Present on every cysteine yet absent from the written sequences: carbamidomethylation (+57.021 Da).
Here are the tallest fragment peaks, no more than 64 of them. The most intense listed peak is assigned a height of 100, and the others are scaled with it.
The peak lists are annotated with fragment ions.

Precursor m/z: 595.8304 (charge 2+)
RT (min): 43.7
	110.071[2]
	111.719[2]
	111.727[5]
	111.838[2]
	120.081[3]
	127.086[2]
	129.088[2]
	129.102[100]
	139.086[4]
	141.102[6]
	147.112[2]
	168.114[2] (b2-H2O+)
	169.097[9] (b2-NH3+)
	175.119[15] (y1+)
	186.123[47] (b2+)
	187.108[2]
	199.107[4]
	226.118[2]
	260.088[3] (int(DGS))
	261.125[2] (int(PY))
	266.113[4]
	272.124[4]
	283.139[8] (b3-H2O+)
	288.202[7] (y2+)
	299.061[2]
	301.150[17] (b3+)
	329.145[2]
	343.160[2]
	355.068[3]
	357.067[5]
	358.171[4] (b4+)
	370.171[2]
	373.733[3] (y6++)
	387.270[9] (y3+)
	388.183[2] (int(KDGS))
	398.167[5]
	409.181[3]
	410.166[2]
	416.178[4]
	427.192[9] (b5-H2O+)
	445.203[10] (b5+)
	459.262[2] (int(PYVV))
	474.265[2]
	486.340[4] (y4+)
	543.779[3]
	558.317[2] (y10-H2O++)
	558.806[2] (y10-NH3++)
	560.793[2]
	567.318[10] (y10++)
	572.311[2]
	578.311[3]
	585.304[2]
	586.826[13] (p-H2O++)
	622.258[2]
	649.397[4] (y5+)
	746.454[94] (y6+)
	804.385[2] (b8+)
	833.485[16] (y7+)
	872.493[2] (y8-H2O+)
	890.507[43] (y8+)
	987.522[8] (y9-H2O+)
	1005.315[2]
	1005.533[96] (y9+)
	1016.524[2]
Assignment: GKDGSPYVVLR, probability 99%
Modified residues: none | Molecular formula: C53H87N15O16 | Monoisotopic mass: 1189.6455 Da | Precursor mass error: +0.6 ppm | Matched intensity: 70% | Bonds covered: 10 of 10 | Protein: 20 kDa chaperonin, chloroplastic (AXG93_1040s1240, A0A176VF36) | Residues: 234-244 | Observed mass: 1189.646 Da

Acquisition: The sample was taken from Marchantia polymorpha. Conditions of this sample: run type: fraction series; material: thallus with rhizoids; pooled conditions: Tak-1, Tak-2, Mpfer-1, Mpmri-1; extract: strong cation exchange fractionation; fraction: SCX fraction 8. Proteins were cut into peptides with trypsin. Measured on Q Exactive Plus (HCD).